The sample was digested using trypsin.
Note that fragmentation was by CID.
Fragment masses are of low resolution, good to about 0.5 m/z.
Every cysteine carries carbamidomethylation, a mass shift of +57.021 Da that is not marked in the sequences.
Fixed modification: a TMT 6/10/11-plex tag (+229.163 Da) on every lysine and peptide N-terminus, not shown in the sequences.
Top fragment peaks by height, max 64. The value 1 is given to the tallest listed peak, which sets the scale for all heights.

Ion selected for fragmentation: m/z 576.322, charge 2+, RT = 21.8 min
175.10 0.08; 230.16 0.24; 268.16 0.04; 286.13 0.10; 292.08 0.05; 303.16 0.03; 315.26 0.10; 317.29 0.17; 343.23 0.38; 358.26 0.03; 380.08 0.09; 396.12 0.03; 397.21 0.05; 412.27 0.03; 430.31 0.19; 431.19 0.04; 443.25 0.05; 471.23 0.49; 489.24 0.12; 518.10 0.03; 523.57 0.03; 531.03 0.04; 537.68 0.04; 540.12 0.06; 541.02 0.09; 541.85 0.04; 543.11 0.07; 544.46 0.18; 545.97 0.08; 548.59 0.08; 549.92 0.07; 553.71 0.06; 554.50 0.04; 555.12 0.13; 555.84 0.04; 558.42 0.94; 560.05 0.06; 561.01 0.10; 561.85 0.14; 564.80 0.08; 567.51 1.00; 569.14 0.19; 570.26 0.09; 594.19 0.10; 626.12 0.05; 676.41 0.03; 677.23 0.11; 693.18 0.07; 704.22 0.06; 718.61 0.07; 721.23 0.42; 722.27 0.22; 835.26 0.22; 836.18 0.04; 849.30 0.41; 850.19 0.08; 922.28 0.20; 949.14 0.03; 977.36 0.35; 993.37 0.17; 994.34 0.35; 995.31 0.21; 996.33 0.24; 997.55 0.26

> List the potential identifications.
SLQYQQR
Assignment confidence: very high, 99%

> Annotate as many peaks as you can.
175.10 = y1; 286.13 = y2-NH3; 303.16 = y2; 317.29 = b1; 412.27 = b2-H2O; 430.31 = b2; 540.12 = b3-H2O; 541.02 = b3-NH3; 541.85 = b3-NH3 iso1; 558.42 = b3; 567.51 = p-H2O++; 594.19 = y4; 721.23 = b4; 835.26 = y6; 836.18 = y6 iso1; 849.30 = b5; 850.19 = b5 iso1; 977.36 = b6